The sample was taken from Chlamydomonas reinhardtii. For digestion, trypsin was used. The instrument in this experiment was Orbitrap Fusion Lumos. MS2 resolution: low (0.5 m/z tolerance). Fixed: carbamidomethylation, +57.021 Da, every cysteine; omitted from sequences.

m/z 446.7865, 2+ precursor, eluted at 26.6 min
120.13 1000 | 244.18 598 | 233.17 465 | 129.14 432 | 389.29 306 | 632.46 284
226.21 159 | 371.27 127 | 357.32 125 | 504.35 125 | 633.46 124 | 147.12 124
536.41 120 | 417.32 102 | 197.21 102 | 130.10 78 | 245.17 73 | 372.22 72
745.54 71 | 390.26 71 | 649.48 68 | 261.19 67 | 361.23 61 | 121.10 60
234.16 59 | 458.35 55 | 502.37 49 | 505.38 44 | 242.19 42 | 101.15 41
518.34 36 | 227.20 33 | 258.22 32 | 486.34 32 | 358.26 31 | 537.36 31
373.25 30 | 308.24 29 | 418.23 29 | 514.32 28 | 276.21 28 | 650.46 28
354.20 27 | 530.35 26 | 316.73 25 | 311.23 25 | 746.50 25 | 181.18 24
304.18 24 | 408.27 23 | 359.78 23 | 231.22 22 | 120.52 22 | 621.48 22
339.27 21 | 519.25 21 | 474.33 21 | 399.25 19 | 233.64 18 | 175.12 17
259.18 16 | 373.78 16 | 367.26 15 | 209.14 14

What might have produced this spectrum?
#1 FIKFLPK (confidence 0.99)

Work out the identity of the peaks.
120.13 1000 ? | 244.18 598 y2 | 233.17 465 a2 | 129.14 432 y1-H2O | 389.29 306 b3 | 632.46 284 y5
226.21 159 y2-H2O | 371.27 127 b3-H2O | 357.32 125 y3 | 504.35 125 y4 | 633.46 124 y5 iso1 | 147.12 124 y1
536.41 120 b4 | 417.32 102 ? | 197.21 102 ? | 130.10 78 ? | 245.17 73 ? | 372.22 72 ?
745.54 71 y6 | 390.26 71 b3 iso1 | 649.48 68 b5 | 261.19 67 b2 | 361.23 61 a3 | 121.10 60 ?
234.16 59 ? | 458.35 55 ? | 502.37 49 ? | 505.38 44 y4 iso1 | 242.19 42 ? | 101.15 41 ?
518.34 36 b4-H2O | 227.20 33 ? | 258.22 32 ? | 486.34 32 y4-H2O | 358.26 31 y3 iso1 | 537.36 31 b4 iso1
373.25 30 ? | 308.24 29 ? | 418.23 29 ? | 514.32 28 ? | 276.21 28 ? | 650.46 28 b5 iso1
354.20 27 ? | 530.35 26 ? | 316.73 25 ? | 311.23 25 ? | 746.50 25 b6 | 181.18 24 ?
304.18 24 ? | 408.27 23 ? | 359.78 23 ? | 231.22 22 ? | 120.52 22 ? | 621.48 22 a5
339.27 21 y3-H2O | 519.25 21 ? | 474.33 21 ? | 399.25 19 ? | 233.64 18 ? | 175.12 17 ?
259.18 16 ? | 373.78 16 ? | 367.26 15 ? | 209.14 14 ?

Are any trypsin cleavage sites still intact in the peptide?
Yes, 1: after K3.

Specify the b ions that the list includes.
b2, b3, b4, b5 and b6.

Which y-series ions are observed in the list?
y1, y2, y3, y4, y5 and y6.